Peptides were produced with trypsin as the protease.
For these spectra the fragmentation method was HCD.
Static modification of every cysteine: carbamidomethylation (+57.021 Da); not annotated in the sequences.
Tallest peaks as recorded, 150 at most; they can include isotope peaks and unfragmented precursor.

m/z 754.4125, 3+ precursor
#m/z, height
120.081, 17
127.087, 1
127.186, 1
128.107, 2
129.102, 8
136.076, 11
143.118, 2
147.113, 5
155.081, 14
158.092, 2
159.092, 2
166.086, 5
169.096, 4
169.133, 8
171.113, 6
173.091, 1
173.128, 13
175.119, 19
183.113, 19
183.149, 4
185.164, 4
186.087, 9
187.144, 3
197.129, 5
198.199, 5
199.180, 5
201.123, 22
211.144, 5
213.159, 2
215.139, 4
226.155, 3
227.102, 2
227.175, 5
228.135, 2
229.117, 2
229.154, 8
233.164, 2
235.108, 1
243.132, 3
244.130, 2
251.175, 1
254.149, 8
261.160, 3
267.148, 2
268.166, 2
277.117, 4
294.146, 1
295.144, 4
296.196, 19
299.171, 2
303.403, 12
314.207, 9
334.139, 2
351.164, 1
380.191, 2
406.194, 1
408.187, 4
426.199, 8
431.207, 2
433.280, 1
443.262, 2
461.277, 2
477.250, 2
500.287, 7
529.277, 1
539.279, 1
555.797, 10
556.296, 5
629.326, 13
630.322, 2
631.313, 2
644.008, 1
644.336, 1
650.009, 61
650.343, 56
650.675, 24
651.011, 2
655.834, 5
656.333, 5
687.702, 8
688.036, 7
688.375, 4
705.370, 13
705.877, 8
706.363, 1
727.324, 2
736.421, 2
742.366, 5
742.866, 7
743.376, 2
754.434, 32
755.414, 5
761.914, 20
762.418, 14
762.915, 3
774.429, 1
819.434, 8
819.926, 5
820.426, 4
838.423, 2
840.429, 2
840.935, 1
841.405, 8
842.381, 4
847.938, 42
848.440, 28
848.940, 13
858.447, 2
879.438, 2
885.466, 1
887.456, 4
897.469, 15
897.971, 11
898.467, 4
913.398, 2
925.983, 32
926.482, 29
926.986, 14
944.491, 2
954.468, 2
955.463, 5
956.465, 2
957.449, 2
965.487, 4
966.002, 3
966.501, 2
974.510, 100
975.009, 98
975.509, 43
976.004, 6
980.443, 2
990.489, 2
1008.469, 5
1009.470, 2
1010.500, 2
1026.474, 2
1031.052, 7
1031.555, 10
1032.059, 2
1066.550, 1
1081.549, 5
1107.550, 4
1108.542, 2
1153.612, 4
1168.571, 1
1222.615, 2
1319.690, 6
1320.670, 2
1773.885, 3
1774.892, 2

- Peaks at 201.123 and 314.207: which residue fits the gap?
  The peaks are 113.084 apart, matching leucine or isoleucine (L/I) with residue mass 113.084.

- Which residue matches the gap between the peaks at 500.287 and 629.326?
  Taking the difference yields 129.039, in agreement with glutamate (E), residue mass 129.043.

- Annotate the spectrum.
  m/z 175.12: y1
m/z 500.29: y4
m/z 629.33: y5
m/z 841.41: y7
m/z 555.80: y9 2+
m/z 655.83: y11 2+
m/z 705.37: y12 2+
m/z 761.91: y13 2+
m/z 819.43: y14 2+
m/z 847.94: y15 2+
m/z 897.47: y16 2+
m/z 925.98: y17 2+
m/z 974.51: y18 2+
m/z 650.01: y18 3+
m/z 1031.05: y19 2+
m/z 687.70: y19 3+
m/z 201.12: b2
m/z 314.21: b3
m/z 158.09: y1-NH3
m/z 727.32: y6-NH3
m/z 1222.62: y10-NH3
m/z 966.00: y18-NH3 2+
m/z 183.11: b2-H2O
m/z 296.20: b3-H2O
m/z 173.13: a2
m/z 127.09: int PG-CO
m/z 143.12: int VA-CO
m/z 155.08: int PG
m/z 171.11: int VA
m/z 183.15: int LP-CO
m/z 185.16: int IV-CO
m/z 187.14: int TL-CO
m/z 197.13: int TL-H2O
m/z 211.14: int LP
m/z 213.16: int IV
m/z 215.14: int TL
m/z 229.12: int DI
m/z 243.13: int EL
m/z 254.15: int PGV
m/z 268.17: int LPG
m/z 426.20: int PGVGD
m/z 539.28: int PGVGDI
m/z 556.30: y9 2+ 13C
m/z 650.34: y18 3+ 13C
m/z 650.68: y18 3+ 13C2
m/z 651.01: y18 3+ 13C3
m/z 656.33: y11 2+ 13C
m/z 688.04: y19 3+ 13C
m/z 688.38: y19 3+ 13C2
m/z 705.88: y12 2+ 13C
m/z 762.42: y13 2+ 13C
m/z 762.92: y13 2+ 13C2
m/z 848.44: y15 2+ 13C
m/z 848.94: y15 2+ 13C2
m/z 897.97: y16 2+ 13C
m/z 898.47: y16 2+ 13C2
m/z 926.48: y17 2+ 13C
m/z 926.99: y17 2+ 13C2
m/z 966.50: y18-NH3 2+ 13C
m/z 975.01: y18 2+ 13C
m/z 975.51: y18 2+ 13C2
m/z 976.00: y18 2+ 13C3
m/z 1031.56: y19 2+ 13C
m/z 1032.06: y19 2+ 13C2

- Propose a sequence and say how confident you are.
  VTLPGVGDIVAELRPDELPDR
ID confidence: 0.99